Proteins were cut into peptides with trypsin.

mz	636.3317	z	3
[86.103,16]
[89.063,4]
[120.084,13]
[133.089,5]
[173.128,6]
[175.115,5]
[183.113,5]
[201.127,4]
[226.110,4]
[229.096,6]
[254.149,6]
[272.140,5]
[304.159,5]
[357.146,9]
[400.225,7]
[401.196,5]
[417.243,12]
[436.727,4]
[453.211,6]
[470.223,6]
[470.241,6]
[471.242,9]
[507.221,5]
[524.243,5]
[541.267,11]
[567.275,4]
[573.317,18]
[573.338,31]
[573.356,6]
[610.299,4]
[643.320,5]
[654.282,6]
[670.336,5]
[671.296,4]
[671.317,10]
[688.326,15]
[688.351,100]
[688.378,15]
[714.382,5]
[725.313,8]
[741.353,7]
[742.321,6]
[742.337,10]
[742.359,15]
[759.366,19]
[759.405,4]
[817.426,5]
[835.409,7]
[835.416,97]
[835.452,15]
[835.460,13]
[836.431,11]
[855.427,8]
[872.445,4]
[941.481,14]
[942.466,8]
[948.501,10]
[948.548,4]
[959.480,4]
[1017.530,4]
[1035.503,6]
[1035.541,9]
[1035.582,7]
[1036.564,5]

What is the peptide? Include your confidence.
#1 NNQLAFALSLFN[Deamidated]GVLER (99%)

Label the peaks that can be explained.
immonium F	120.084
y1	175.115
b2	229.096
y2	304.159
b3	357.146
y3-NH3	400.225
y3	417.243
b4-NH3	453.211
b4	470.241
b5-NH3	524.243
b5	541.267
y5	573.338
b6-H2O	670.336
b6-NH3	671.317
b6	688.351
b7-H2O	741.353
b7-NH3	742.359
b7	759.366
y7-H2O	817.426
y7	835.416
b8-NH3	855.427
b8	872.445
b9-H2O	941.481
b9-NH3	942.466
y8	948.501
b9	959.480
y9-H2O	1017.530
y9	1035.541

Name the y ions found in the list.
y1, y2, y3, y5, y7, y8 and y9.

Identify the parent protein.
Transcription antitermination factor NusB (RGC53_06390, A0AAW8XJ66, Helicobacter pylori), residues 40 to 56; the same sequence is also encoded elsewhere (other genes: 1).

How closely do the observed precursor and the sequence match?
Using the theoretical m/z of 636.3389, one obtains an error of -11.3 ppm.

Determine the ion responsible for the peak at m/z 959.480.
The peak at m/z 959.480 is the ion b9, which here means the first 9 residues (NNQLAFALS), charge 1+.